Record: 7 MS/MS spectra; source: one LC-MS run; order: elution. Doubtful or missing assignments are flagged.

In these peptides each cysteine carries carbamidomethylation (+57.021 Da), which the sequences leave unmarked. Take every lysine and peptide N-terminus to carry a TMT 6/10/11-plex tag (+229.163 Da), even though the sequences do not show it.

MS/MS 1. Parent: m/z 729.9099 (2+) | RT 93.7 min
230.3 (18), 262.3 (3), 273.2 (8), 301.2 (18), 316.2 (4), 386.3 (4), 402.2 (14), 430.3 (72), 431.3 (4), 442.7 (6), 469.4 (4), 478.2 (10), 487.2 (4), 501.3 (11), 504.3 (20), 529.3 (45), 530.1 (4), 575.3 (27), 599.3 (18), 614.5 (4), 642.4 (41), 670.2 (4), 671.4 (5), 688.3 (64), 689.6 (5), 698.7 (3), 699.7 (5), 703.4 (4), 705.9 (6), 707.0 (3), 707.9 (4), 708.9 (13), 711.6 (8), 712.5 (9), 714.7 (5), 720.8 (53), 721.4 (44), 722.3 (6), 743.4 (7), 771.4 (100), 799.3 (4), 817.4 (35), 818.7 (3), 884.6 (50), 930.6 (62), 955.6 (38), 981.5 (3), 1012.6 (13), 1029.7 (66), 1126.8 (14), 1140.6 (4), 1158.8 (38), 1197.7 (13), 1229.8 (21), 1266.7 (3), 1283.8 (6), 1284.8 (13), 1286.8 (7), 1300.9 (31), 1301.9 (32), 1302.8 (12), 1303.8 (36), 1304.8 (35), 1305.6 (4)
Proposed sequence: AEVLELAGNASR
Estimated confidence: confident
Chemical formula: C59[13C]4H108N17[15N]O21 | Backbone bonds with an ion: 11 of 11 | Peptide ends: one end was not made by the enzyme
Fragment annotation:
262.3 → y2
273.2 → a1
301.2 → b1
316.2 → y3-NH3
402.2 → a2
430.3 → b2
431.3 → b2 M+1
487.2 → y5-NH3
501.3 → a3
504.3 → y5
529.3 → b3
530.1 → b3 M+1
575.3 → y6
614.5 → a4
642.4 → b4
671.4 → y7-NH3
688.3 → y7
720.8 → p-H2O²⁺
743.4 → a5
771.4 → b5
817.4 → y8
884.6 → b6
930.6 → y9
955.6 → b7
1012.6 → b8
1029.7 → y10
1126.8 → b9
1140.6 → y11-H2O
1158.8 → y11
1197.7 → b10
1266.7 → b11-H2O
1284.8 → b11

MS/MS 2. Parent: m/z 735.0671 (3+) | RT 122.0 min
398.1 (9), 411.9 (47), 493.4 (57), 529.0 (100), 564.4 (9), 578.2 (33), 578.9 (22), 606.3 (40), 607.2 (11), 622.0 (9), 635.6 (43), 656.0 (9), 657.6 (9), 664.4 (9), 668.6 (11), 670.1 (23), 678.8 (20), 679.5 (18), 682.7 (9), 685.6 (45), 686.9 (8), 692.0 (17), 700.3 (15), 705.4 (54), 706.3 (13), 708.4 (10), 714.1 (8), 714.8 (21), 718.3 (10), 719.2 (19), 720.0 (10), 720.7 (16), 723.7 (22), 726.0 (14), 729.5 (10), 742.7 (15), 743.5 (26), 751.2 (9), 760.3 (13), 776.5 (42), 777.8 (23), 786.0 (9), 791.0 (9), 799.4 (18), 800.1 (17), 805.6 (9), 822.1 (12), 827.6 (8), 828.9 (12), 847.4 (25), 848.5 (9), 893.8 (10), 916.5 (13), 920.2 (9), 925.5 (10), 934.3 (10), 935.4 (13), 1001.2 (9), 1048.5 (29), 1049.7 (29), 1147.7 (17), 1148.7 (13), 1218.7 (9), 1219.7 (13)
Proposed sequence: DLGGLHYAVNSAGIGGFLGR
Estimated confidence: confident
Chemical formula: C96[13C]4H156N27[15N]O28 | Backbone bonds with an ion: 10 of 19 | Peptide ends: one end was not made by the enzyme
Fragment annotation:
411.9 → b6²⁺
493.4 → b7²⁺
529.0 → b8²⁺
578.2 → b9²⁺
606.3 → y6
607.2 → y6 M+1
635.6 → b10²⁺
678.8 → b11²⁺
685.6 → b5
705.4 → b12-H2O²⁺
714.1 → b12²⁺
719.2 → y7
776.5 → y8
799.4 → b14²⁺
847.4 → y9
848.5 → y9 M+1
934.3 → y10
1048.5 → y11
1147.7 → y12
1148.7 → y12 M+1
1218.7 → y13

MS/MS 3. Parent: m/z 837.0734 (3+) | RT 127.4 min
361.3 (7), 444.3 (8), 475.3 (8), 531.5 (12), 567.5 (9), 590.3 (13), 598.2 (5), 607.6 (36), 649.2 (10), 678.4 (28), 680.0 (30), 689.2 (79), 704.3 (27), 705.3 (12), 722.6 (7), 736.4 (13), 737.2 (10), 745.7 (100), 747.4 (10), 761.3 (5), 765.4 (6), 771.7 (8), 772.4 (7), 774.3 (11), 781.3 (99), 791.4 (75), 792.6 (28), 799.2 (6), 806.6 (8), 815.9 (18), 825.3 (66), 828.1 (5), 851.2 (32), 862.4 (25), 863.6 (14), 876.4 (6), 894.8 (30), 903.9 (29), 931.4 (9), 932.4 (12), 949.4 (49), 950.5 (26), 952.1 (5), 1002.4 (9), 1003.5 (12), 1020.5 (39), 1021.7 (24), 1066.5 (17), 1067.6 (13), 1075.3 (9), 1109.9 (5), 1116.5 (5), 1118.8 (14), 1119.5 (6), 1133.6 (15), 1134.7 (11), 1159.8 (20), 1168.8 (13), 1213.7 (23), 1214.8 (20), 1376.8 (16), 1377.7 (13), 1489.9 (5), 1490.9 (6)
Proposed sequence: TLSFSEN[Deamidated]GFYLASASNDNSVR
Estimated confidence: probable
Chemical formula: C106[13C]4H166N27[15N]O39 | Backbone bonds with an ion: 15 of 20
Fragment annotation:
361.3 → y3
444.3 → b2
475.3 → y4
567.5 → y11²⁺
590.3 → y5
607.6 → b9²⁺
649.2 → y12²⁺
678.4 → b4
680.0 → b10-H2O²⁺
689.2 → b10²⁺
704.3 → y6
705.3 → y6 M+1
722.6 → y13²⁺
736.4 → b11-H2O²⁺
745.7 → b11²⁺
747.4 → b5-H2O
765.4 → b5
774.3 → y7-NH3
781.3 → b12²⁺
791.4 → y7
792.6 → y7 M+1
851.2 → b14-H2O²⁺
862.4 → y8
876.4 → b6-H2O
903.9 → b15²⁺
931.4 → y9-H2O
932.4 → y9-NH3
949.4 → y9
950.5 → y9 M+1
1002.4 → y10-H2O
1003.5 → y10-NH3
1020.5 → y10
1021.7 → y10 M+1
1066.5 → b8
1067.6 → b8 M+1
1075.3 → b18²⁺
1116.5 → y11-NH3
1118.8 → b19²⁺
1133.6 → y11
1134.7 → y11 M+1
1213.7 → b9
1214.8 → b9 M+1
1376.8 → b10
1377.7 → b10 M+1
1489.9 → b11
1490.9 → b11 M+1

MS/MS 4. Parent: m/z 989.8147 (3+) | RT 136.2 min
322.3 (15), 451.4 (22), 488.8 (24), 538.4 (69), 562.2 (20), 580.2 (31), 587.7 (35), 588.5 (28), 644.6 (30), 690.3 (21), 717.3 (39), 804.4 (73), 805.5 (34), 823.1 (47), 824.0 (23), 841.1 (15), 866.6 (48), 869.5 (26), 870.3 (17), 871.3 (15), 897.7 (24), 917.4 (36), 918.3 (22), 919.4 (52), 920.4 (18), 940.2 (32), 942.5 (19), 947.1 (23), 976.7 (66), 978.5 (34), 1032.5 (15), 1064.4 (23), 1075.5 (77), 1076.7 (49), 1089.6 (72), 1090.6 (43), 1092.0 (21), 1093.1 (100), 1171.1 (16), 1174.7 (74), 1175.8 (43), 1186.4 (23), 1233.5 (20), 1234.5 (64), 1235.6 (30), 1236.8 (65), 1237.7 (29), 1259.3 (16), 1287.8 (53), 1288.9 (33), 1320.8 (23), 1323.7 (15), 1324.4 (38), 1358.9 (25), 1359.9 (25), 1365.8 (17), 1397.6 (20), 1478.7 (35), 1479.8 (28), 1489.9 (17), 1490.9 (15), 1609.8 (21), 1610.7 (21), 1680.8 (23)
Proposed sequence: FNAQNN[Deamidated]GVVLAMNQFGDLSHEEFR
Estimated confidence: likely
Competing matches: FNAQN[Deamidated]NGVVLAMNQFGDLSHEEFR (unlikely)
The doubt is over which residue is modified.
Fragment annotation (best match):
322.3 → y2
451.4 → y3
488.8 → b7²⁺
562.2 → b3 or y4-H2O
580.2 → y4
690.3 → b4
717.3 → y5
804.4 → y6 or b5
841.1 → y14²⁺
866.6 → b14²⁺
897.7 → y15²⁺
917.4 → y7
918.3 → y7 M+1
919.4 → b6
920.4 → b6 M+1
940.2 → b15²⁺
947.1 → y16²⁺
976.7 → b7
1032.5 → y8
1075.5 → b8
1076.7 → b8 M+1
1089.6 → y9
1090.6 → y9 M+1
1174.7 → b9
1175.8 → b9 M+1
1236.8 → y10
1237.7 → y10 M+1
1259.3 → b21²⁺
1287.8 → b10
1288.9 → b10 M+1
1323.7 → b22²⁺
1358.9 → b11
1359.9 → b11 M+1
1397.6 → b23²⁺
1478.7 → y12
1479.8 → y12 M+1
1489.9 → b12
1490.9 → b12 M+1
1609.8 → y13
1610.7 → y13 M+1
1680.8 → y14

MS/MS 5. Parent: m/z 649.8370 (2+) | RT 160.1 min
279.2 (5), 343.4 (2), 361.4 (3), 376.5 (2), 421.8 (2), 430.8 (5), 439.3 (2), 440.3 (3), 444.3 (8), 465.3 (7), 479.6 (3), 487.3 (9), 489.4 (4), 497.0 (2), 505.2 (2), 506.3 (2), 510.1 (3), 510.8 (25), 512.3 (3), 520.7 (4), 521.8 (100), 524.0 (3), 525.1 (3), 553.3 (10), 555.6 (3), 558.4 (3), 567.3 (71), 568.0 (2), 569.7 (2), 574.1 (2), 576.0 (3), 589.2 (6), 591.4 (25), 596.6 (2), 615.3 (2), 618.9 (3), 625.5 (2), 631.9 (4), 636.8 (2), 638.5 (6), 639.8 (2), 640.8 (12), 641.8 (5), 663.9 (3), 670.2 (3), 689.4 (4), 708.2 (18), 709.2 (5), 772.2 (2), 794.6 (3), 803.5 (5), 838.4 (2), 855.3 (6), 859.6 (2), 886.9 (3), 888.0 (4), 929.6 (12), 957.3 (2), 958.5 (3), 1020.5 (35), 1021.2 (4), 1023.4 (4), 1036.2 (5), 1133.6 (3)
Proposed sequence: LTFPDGCIF
Estimated confidence: confident
Chemical formula: C58[13C]4H92N11[15N]O16S | Backbone bonds with an ion: 6 of 8 | Peptide ends: one end was not made by the enzyme
Fragment annotation:
279.2 → y2
439.3 → y3
444.3 → b2
591.4 → b3
640.8 → p-H2O²⁺
708.2 → y6
709.2 → y6 M+1
803.5 → b5
855.3 → y7
1020.5 → b7
1133.6 → b8

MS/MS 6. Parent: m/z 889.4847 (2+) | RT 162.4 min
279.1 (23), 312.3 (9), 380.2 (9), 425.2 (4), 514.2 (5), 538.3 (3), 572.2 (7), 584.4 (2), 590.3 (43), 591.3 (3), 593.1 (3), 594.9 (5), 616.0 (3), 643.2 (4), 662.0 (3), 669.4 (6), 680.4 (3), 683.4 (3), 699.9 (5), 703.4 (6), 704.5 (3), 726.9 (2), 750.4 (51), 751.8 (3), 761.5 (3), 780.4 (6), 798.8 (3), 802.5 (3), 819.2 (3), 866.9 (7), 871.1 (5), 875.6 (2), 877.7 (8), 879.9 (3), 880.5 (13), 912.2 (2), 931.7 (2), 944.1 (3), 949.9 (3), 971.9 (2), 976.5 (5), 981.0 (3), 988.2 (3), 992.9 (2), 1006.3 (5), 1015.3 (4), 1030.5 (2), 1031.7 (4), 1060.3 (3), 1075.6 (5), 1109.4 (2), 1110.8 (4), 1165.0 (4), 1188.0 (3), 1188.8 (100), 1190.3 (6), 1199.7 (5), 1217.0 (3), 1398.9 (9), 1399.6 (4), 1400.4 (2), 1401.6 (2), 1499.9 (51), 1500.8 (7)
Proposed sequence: LCLSSGEVLPLTPY
Estimated confidence: confident
Chemical formula: C78[13C]4H133N16[15N]O24S | Backbone bonds with an ion: 4 of 13 | Peptide ends: one end was not made by the enzyme
Fragment annotation:
279.1 → y2
380.2 → y3
572.2 → y5-H2O
590.3 → y5
591.3 → y5 M+1
802.5 → y7
880.5 → p-H2O²⁺
976.5 → b7
1188.8 → b9
1398.9 → b11
1499.9 → b12
1500.8 → b12 M+1

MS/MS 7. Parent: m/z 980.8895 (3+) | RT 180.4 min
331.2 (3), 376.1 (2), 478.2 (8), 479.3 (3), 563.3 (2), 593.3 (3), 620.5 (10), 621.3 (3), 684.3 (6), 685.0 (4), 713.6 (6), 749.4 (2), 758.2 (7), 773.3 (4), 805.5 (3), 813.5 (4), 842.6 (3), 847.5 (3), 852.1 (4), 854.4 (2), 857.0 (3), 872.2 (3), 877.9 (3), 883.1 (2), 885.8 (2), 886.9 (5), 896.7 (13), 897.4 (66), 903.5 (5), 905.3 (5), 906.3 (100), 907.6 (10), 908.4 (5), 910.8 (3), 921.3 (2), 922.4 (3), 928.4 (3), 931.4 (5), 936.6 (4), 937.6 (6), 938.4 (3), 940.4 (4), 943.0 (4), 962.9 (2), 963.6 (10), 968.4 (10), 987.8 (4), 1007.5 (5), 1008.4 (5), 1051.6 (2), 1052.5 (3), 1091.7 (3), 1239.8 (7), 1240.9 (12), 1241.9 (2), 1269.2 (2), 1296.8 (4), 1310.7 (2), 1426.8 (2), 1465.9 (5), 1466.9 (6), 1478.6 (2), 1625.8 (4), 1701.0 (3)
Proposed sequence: GYLPIQQGPLAFWPQEPLLWK with an M+1 precursor
Estimated confidence: unlikely
Competing matches: GYLPIQQGPLAFWPQ[Deamidated]EPLLWK (unlikely)
A deamidated peptide is hard to tell from a heavier isotope of the unmodified one.
Fragment annotation (best match):
563.3 → b3
620.5 → y8²⁺
713.6 → y9²⁺
963.6 → b15²⁺
1239.8 → y8
1296.8 → b10
1701.0 → b13

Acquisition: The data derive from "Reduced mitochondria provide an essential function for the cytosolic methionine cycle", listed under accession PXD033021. organism=Paratrimastix pyriformis. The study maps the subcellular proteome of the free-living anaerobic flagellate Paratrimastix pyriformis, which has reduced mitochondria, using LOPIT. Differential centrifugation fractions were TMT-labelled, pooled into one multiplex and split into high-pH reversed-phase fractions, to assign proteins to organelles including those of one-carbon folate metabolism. Recorded for this sample: material: cells; tmt channels: differential centrifugation subcellular fractions (LOPIT). The protein sample was treated with trypsin for digestion. Data were collected with CID fragmentation on Orbitrap Fusion. Low-resolution MS/MS; allow 0.5 m/z on fragment masses.